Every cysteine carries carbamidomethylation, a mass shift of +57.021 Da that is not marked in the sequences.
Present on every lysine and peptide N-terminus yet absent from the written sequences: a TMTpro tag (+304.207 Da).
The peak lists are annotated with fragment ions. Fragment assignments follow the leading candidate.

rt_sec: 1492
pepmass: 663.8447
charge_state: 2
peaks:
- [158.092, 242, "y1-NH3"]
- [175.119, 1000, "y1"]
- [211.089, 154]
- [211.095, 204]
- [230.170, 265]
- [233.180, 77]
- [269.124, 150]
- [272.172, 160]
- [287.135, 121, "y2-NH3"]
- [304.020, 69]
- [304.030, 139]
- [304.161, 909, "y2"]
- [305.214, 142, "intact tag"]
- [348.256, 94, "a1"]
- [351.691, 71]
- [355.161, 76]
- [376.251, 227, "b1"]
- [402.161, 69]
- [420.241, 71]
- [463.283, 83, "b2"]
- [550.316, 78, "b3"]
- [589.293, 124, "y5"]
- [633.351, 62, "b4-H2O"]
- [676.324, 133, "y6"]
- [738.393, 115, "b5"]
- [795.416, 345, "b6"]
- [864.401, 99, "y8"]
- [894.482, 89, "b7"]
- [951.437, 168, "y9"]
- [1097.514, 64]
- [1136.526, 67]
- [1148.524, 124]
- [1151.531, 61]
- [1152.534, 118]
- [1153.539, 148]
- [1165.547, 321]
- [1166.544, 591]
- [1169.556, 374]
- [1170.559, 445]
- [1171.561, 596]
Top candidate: ASSTSGVEER
Certainty: almost certain, 99%
Chemical formula: C47[13C]7H92N14[15N]2O22; Theoretical neutral mass: 1325.6748 Da; Error: +0.1 ppm; Protein: ADP-ribosylation factor-like protein 6-interacting protein 4 (Arl6ip4, Q4V8I5); Measured neutral mass: 1325.675 Da; Order not shown by the fragments: none

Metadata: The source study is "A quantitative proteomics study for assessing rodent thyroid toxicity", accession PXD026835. Sampled organism(s): Rattus norvegicus. Male Wistar rats were fed the direct thyroid toxicant propylthiouracil or the indirect toxicant phenytoin at two doses for 2 or 4 weeks, or 4 weeks plus 2 weeks recovery, with vehicle-diet controls, to study thyroid toxicity by multi-omics. Liver and thyroid proteomes were measured in TMTpro 16-plex mixes, each combining treatment groups, controls and a pooled reference. The runs here are the two fractions of one liver TMT mix. Conditions of this sample: strain: Wistar (RjHan:WI), male; material: liver; fraction: 2. The proteins were cleaved with trypsin. The fragmentation method was HCD, and the measurements were made on Q Exactive HF.